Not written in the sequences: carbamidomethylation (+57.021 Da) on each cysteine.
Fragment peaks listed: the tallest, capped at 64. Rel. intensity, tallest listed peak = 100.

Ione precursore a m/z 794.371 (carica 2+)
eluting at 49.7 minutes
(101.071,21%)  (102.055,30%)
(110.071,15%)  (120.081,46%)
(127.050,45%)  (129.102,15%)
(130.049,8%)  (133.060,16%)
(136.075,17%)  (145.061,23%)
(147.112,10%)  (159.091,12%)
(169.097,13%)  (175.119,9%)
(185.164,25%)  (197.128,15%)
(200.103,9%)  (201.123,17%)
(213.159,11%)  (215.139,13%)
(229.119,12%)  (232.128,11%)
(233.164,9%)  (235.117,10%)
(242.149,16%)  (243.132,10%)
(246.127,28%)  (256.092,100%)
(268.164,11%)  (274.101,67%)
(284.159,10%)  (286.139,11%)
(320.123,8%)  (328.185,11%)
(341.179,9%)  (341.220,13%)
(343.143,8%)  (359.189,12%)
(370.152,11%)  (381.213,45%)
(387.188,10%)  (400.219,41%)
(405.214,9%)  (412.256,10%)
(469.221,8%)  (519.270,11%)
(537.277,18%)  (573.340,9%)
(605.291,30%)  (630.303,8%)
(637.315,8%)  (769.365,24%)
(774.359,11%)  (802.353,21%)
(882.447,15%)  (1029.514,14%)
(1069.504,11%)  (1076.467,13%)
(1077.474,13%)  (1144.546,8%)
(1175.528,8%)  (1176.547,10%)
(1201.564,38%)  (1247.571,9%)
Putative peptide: GSEIGDFLTMHPAVN
Confidence: 90%
Molecular formula: C69H106N18O23S | Share of listed intensity explained: 56% | Backbone bonds with an ion: 11 of 14 | Observed mass: 1586.727 Da | Termini: one end was not made by the enzyme
Fragment ions: 102.055 E immonium; 110.071 H immonium; 120.081 F immonium; 127.050 b2-H2O; 133.060 y1; 145.061 b2; 169.097 int PA; 197.128 int LT-H2O; 215.139 int LT; 232.128 y2; 235.117 int HP; 243.132 int EI; 256.092 b3-H2O; 268.164 int PAV; 274.101 b3; 286.139 y3-NH3; 320.123 int GDF; 359.189 a4; 370.152 int TMH; 387.188 b4; 400.219 y4; 537.277 y5; 769.365 y7; 882.447 y8; 1029.514 y9; 1144.546 y10; 1201.564 y11

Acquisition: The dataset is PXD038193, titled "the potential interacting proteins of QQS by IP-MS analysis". Sample origin: Arabidopsis thaliana. Experimental condition: material: anthers; time: flower stage 12-15; genotype: QQS overexpression (35S:QQS-Flag); extract: anti-FLAG immunoprecipitation. The sample was digested using trypsin. How were the spectra acquired? On LTQ, using HCD.